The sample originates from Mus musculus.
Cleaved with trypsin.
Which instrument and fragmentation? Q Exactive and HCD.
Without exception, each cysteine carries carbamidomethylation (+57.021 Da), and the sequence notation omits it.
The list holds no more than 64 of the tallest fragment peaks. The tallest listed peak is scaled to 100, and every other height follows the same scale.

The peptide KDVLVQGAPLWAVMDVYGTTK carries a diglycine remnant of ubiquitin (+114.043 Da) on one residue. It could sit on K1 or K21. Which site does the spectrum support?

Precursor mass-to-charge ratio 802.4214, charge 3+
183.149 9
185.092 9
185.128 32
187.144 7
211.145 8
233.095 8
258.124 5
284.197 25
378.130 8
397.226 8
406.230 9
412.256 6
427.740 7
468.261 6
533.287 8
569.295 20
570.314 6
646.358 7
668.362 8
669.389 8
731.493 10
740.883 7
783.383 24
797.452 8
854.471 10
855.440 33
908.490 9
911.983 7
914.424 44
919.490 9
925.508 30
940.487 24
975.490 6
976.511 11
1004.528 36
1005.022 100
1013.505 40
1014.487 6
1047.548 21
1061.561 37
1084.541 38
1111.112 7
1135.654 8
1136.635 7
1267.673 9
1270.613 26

Modification at K1 explains y8 at 914.424, y9 at 1013.505 and y10 at 1084.541; modification at K21 does not. The modification is located at K1, i.e. K[+114.0429]DVLVQGAPLWAVMDVYGTTK.

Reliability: very high, 99%
Annotated peaks: 397.226 PLW internal, 406.230 y4, 427.740 b7^2, 468.261 APLW internal, 569.295 y5, 570.314 b4, 668.362 y6, 669.389 b5, 740.883 y13^2, 783.383 y7, 797.452 b6, 854.471 b7, 908.490 b8-17, 914.424 y8, 925.508 b8, 1013.505 y9, 1084.541 y10, 1135.654 b10, 1270.613 y11